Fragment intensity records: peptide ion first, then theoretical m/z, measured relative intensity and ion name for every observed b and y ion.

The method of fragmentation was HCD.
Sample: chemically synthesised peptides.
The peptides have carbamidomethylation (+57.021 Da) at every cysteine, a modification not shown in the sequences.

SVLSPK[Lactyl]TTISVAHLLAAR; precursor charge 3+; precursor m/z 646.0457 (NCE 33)
> 175.119 113 <y(1)>
> 187.108 859 <b(2)>
> 246.156 50 <y(2)>
> 300.192 246 <b(3)>
> 317.193 158 <y(3)>
> 340.714 130 <y(6) 2+>
> 376.232 90 <y(7) 2+>
> 387.224 74 <b(4)>
> 425.767 52 <y(8) 2+>
> 430.277 233 <y(4)>
> 469.283 108 <y(9) 2+>
> 543.361 326 <y(5)>
> 576.348 113 <y(11) 2+>
> 626.872 299 <y(12) 2+>
> 680.420 385 <y(6)>
> 684.393 129 <b(6)>
> 726.930 256 <y(13) 2+>
> 751.457 499 <y(7)>
> 775.457 962 <y(14) 2+>
> 818.973 274 <y(15) 2+>
> 850.526 196 <y(8)>
> 937.558 999 <y(9)>
> 1151.690 479 <y(11)>
> 1252.737 748 <y(12)>
> 1452.853 122 <y(13)>

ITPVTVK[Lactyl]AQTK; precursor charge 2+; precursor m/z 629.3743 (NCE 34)
> 147.113 117 <y(1)>
> 215.139 197 <b(2)>
> 248.160 55 <y(2)>
> 312.192 4 <b(3)>
> 373.724 8 <y(6) 2+>
> 376.219 54 <y(3)>
> 411.260 6 <b(4)>
> 424.248 11 <y(7) 2+>
> 447.256 157 <y(4)>
> 522.308 303 <y(9) 2+>
> 572.832 30 <y(10) 2+>
> 647.372 253 <y(5)>
> 746.441 186 <y(6)>
> 847.488 999 <y(7)>
> 946.557 225 <y(8)>
> 1043.609 390 <y(9)>
> 1144.657 41 <y(10)>

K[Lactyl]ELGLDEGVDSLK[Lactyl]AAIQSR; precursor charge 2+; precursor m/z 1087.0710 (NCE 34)
> 175.119 678 <y(1)>
> 262.151 219 <y(2)>
> 330.166 999 <b(2)>
> 390.210 529 <y(3)>
> 443.250 451 <b(3)>
> 500.271 253 <b(4)>
> 503.294 406 <y(4)>
> 574.331 414 <y(5)>
> 645.368 542 <y(6)>
> 845.484 387 <y(7)>
> 958.568 200 <y(8)>
> 1045.600 921 <y(9)>
> 1160.627 919 <y(10)>
> 1259.695 202 <y(11)>
> 1316.717 565 <y(12)>
> 1445.759 583 <y(13)>
> 1560.786 681 <y(14)>
> 1673.870 112 <y(15)>
> 1730.892 470 <y(16)>
> 1843.976 156 <y(17)>

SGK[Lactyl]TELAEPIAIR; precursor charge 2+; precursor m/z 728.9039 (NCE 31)
> 145.061 46 <b(2)>
> 175.119 375 <y(1)>
> 288.203 146 <y(2)>
> 345.177 999 <b(3)>
> 359.240 111 <y(3)>
> 380.198 7 <b(7) 2+>
> 446.225 223 <b(4)>
> 472.324 43 <y(4)>
> 493.245 1 <b(9) 2+>
> 506.295 3 <y(9) 2+>
> 569.377 878 <y(5)>
> 575.267 123 <b(5)>
> 641.848 18 <b(12) 2+>
> 656.877 12 <y(11) 2+>
> 688.351 46 <b(6)>
> 698.420 416 <y(6)>
> 759.388 20 <b(7)>
> 769.457 962 <y(7)>
> 882.541 617 <y(8)>
> 888.431 21 <b(8)>
> 1011.583 458 <y(9)>
> 1098.568 3 <b(10)>
> 1112.631 913 <y(10)>
> 1169.605 39 <b(11)>

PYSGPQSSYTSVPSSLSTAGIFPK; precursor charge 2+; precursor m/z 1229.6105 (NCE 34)
> 147.113 165 <y(1)>
> 244.166 544 <y(2)>
> 261.123 142 <b(2)>
> 348.155 80 <b(3)>
> 391.234 338 <y(3)>
> 405.177 110 <b(4)>
> 561.340 210 <y(5)>
> 630.288 112 <b(6)>
> 632.377 72 <y(6)>
> 717.320 98 <b(7)>
> 820.456 93 <y(8)>
> 1068.463 75 <b(10)>
> 1107.604 60 <y(11)>
> 1204.657 999 <y(12)>
> 1254.564 119 <b(12)>
> 1303.726 100 <y(13)>
> 1390.758 122 <y(14)>
> 1491.805 115 <y(15)>
> 1654.869 56 <y(16)>
> 1741.901 66 <y(17)>

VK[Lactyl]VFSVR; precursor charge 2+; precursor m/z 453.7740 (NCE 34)
> 175.119 145 <y(1)>
> 274.187 20 <y(2)>
> 300.192 228 <b(2)>
> 317.184 12 <b(5) 2+>
> 361.219 78 <y(3)>
> 399.260 31 <b(3)>
> 404.240 23 <y(6) 2+>
> 508.288 428 <y(4)>
> 607.356 999 <y(5)>
> 633.361 5 <b(5)>
> 807.472 386 <y(6)>

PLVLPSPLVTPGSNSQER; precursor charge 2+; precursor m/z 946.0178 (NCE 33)
> 175.119 83 <y(1)>
> 211.144 635 <b(2)>
> 310.213 680 <b(3)>
> 423.297 103 <b(4)>
> 432.220 15 <y(3)>
> 519.252 13 <y(4)>
> 520.349 16 <b(5)>
> 607.381 16 <b(6)>
> 642.831 42 <y(12) 2+>
> 734.873 29 <y(14) 2+>
> 777.349 14 <y(7)>
> 791.415 16 <y(15) 2+>
> 874.401 291 <y(8)>
> 975.449 185 <y(9)>
> 1074.517 98 <y(10)>
> 1187.601 31 <y(11)>
> 1284.654 213 <y(12)>
> 1371.686 85 <y(13)>
> 1468.739 999 <y(14)>
> 1581.823 93 <y(15)>
> 1680.891 30 <y(16)>

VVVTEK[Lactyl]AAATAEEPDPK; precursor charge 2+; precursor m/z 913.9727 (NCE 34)
> 147.113 69 <y(1)>
> 199.144 685 <b(2)>
> 244.166 999 <y(2)>
> 298.213 129 <b(3)>
> 359.193 34 <y(3)>
> 399.260 88 <b(4)>
> 456.245 598 <y(4)>
> 528.303 41 <b(5)>
> 585.288 149 <y(5)>
> 714.330 82 <y(6)>
> 728.419 38 <b(6)>
> 785.368 161 <y(7)>
> 799.456 34 <b(7)>
> 886.415 321 <y(8)>
> 957.452 398 <y(9)>
> 1028.490 539 <y(10)>
> 1099.527 541 <y(11)>
> 1299.643 271 <y(12)>
> 1428.685 114 <y(13)>
> 1529.733 166 <y(14)>
> 1628.801 53 <y(15)>

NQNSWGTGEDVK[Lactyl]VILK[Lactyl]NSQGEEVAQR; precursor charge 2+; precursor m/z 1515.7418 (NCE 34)
> 175.119 262 <y(1)>
> 243.109 369 <b(2)>
> 303.178 190 <y(2)>
> 357.152 130 <b(3)>
> 374.215 382 <y(3)>
> 444.184 202 <b(4)>
> 473.283 284 <y(4)>
> 602.326 208 <y(5)>
> 731.368 67 <y(6)>
> 788.390 335 <y(7)>
> 916.448 160 <y(8)>
> 1003.480 465 <y(9)>
> 1089.423 42 <b(10)>
> 1117.523 999 <y(10)>
> 1317.639 790 <y(11)>
> 1430.723 851 <y(12)>
> 1543.807 680 <y(13)>
> 1642.876 376 <y(14)>
> 1842.992 178 <y(15)>
> 1942.060 73 <y(16)>

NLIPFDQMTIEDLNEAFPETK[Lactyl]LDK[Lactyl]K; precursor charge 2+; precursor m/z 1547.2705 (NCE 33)
> 147.113 25 <y(1)>
> 228.134 380 <b(2)>
> 341.218 201 <b(3)>
> 347.229 298 <y(2)>
> 462.256 159 <y(3)>
> 575.340 168 <y(4)>
> 775.456 131 <y(5)>
> 876.504 157 <y(6)>
> 1005.546 57 <y(7)>
> 1102.599 999 <y(8)>
> 1249.667 226 <y(9)>
> 1320.705 144 <y(10)>
> 1449.747 71 <y(11)>
> 1563.790 77 <y(12)>
> 1676.874 39 <y(13)>
> 1791.901 40 <y(14)>
> 1920.944 50 <y(15)>

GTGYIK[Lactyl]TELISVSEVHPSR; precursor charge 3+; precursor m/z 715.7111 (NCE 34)
> 159.076 83 <b(2)>
> 175.119 512 <y(1)>
> 216.098 124 <b(3)>
> 248.635 86 <y(4) 2+>
> 262.151 57 <y(2)>
> 359.204 665 <y(3)>
> 379.161 167 <b(4)>
> 406.206 178 <y(7) 2+>
> 455.741 75 <y(8) 2+>
> 496.263 374 <y(4)>
> 499.257 67 <y(9) 2+>
> 595.331 213 <y(5)>
> 724.374 207 <y(6)>
> 727.386 155 <y(13) 2+>
> 811.406 700 <y(7)>
> 827.444 150 <y(14) 2+>
> 910.474 263 <y(8)>
> 997.506 999 <y(9)>
> 1110.590 374 <y(10)>
> 1223.674 162 <y(11)>
> 1352.717 93 <y(12)>
> 1453.765 182 <y(13)>

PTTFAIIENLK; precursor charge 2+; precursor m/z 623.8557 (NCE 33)
> 147.113 476 <y(1)>
> 199.108 775 <b(2)>
> 260.197 255 <y(2)>
> 300.155 256 <b(3)>
> 374.240 620 <y(3)>
> 503.282 620 <y(4)>
> 518.261 204 <b(5)>
> 575.329 53 <y(10) 2+>
> 616.366 986 <y(5)>
> 631.345 157 <b(6)>
> 729.451 820 <y(6)>
> 800.488 994 <y(7)>
> 947.556 867 <y(8)>
> 987.515 127 <b(9)>
> 1048.604 999 <y(9)>
> 1149.651 777 <y(10)>

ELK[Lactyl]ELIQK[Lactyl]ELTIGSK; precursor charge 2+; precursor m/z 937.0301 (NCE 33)
> 147.113 200 <y(1)>
> 234.145 104 <y(2)>
> 243.134 209 <b(2)>
> 291.166 698 <y(3)>
> 404.250 321 <y(4)>
> 443.250 999 <b(3)>
> 505.298 532 <y(5)>
> 572.293 192 <b(4)>
> 618.382 330 <y(6)>
> 685.377 189 <b(5)>
> 747.425 330 <y(7)>
> 798.461 130 <b(6)>
> 926.519 37 <b(7)>
> 947.541 458 <y(8)>
> 1075.599 672 <y(9)>
> 1126.635 50 <b(8)>
> 1188.683 627 <y(10)>
> 1301.767 370 <y(11)>
> 1430.810 310 <y(12)>
> 1630.926 60 <y(13)>

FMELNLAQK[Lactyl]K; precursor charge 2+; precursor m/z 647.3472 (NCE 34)
> 147.113 239 <y(1)>
> 279.116 824 <b(2)>
> 330.208 19 <y(5) 2+>
> 347.229 902 <y(2)>
> 408.159 479 <b(3)>
> 475.287 362 <y(3)>
> 521.243 50 <b(4)>
> 546.325 923 <y(4)>
> 635.286 43 <b(5)>
> 659.409 483 <y(5)>
> 773.452 801 <y(6)>
> 886.536 672 <y(7)>
> 1015.578 999 <y(8)>
> 1146.619 187 <y(9)>